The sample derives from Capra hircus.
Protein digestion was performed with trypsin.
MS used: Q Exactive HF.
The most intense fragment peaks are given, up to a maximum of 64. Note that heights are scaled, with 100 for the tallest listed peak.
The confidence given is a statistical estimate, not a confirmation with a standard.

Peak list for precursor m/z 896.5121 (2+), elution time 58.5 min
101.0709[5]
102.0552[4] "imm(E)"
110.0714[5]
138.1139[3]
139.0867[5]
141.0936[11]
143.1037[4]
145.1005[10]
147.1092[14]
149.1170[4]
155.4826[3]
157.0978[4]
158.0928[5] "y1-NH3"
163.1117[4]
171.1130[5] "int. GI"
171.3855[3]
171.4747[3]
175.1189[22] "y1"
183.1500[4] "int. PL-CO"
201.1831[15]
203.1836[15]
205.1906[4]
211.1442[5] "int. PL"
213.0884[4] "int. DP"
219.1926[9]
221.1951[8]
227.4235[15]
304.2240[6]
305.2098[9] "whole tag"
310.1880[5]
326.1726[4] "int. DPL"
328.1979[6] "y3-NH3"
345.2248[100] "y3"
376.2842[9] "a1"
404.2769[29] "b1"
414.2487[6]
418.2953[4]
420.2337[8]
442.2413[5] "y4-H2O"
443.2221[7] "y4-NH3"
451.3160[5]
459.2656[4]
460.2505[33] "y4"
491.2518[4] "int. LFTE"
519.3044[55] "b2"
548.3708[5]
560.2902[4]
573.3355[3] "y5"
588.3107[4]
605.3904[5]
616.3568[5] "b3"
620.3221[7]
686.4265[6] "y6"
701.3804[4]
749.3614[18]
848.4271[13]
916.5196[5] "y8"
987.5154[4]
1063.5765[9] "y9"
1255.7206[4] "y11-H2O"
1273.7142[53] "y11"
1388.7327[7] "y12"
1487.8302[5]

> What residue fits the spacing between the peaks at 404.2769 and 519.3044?
Gap: 115.0275 | Match: aspartate (D) | Residue mass: 115.0269

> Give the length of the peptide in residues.
A total of 13 residues.

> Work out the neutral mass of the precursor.
1791.010 Da, the result of (m/z minus 1.00728) times 2.

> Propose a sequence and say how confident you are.
[iTRAQ8plex]-VDPLFTELLN[Deamidated]GIR, confident

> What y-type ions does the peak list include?
y1, y3, y4, y5, y6, y8, y9, y11 and y12.

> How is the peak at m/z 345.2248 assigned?
The signal at m/z 345.2248 corresponds to y3, namely the last 3 residues (GIR), charge 1+.